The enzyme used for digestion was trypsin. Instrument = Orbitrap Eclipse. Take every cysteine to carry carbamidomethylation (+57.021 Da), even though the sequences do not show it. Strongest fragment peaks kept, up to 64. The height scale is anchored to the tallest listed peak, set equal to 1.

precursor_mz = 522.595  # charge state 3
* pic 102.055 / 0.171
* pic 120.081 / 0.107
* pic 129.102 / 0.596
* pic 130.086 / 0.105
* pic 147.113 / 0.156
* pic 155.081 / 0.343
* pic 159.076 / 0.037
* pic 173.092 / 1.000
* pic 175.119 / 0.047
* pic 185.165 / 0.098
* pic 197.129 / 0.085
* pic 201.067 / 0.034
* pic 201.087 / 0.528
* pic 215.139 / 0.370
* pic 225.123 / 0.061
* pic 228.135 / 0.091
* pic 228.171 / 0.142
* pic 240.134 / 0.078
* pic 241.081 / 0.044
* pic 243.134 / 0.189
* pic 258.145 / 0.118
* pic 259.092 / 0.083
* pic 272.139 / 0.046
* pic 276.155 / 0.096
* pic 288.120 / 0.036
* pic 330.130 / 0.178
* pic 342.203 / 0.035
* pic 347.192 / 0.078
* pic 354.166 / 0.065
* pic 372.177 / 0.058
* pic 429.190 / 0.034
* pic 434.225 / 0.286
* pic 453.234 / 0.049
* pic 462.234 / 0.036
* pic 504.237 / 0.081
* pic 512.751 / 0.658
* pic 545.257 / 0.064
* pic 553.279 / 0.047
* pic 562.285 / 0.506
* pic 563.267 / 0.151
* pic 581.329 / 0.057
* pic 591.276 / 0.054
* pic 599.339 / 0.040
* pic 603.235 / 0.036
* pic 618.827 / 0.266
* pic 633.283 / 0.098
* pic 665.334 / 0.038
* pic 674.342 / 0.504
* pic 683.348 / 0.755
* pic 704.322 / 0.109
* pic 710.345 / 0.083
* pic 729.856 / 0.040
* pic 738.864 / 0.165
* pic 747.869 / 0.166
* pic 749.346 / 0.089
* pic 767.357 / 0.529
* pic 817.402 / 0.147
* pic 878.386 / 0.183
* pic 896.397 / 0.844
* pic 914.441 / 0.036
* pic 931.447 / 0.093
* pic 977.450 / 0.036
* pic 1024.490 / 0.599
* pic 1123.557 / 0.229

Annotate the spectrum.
{"y1 +K": 147.113, "y2 +E": 276.155, "y3 +A": 347.192, "y4 +S": 434.225, "y5 +E": 563.267, "y7 +GF": 767.357, "y8 +E": 896.397, "y9 +K": 1024.490, "y9^2": 512.751, "y10 +V": 1123.557, "y10^2": 562.285, "y11^2 +I": 618.827, "y12^2 +E": 683.348, "y13^2 +E": 747.869, "b2 +AE": 201.087, "b3 +E": 330.130, "y1-H2O": 129.102, "y1-NH3": 130.086, "y2-H2O": 258.145, "y5-H2O": 545.257, "y7-H2O": 749.346, "y8-H2O": 878.386, "y9-NH3^2": 504.237, "y10-H2O^2": 553.279, "y12-H2O^2": 674.342, "y13-H2O^2": 738.864, "a2": 173.092, "int. SA": 159.076, "int. EI-CO": 215.139, "int. EI-H2O": 225.123, "int. VK": 228.171, "int. EE-H2O": 241.081, "int. EI": 243.134, "int. EE": 259.092, "int. ESA": 288.120, "int. EIV": 342.203, "int. EEI-H2O": 354.166, "int. EEI": 372.177, "int. KEGF": 462.234, "Imm-E": 102.055, "Imm-F": 120.081}

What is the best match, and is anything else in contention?
AEEIVKEGFESAEK
Confidence: 99%
Apparently also in the isolation window: INLADDEVR, 2+, precursor 522.77. Ions: y1 175.119, b2 228.135, y5 633.283, y6 704.322, y7 817.402, y8 931.447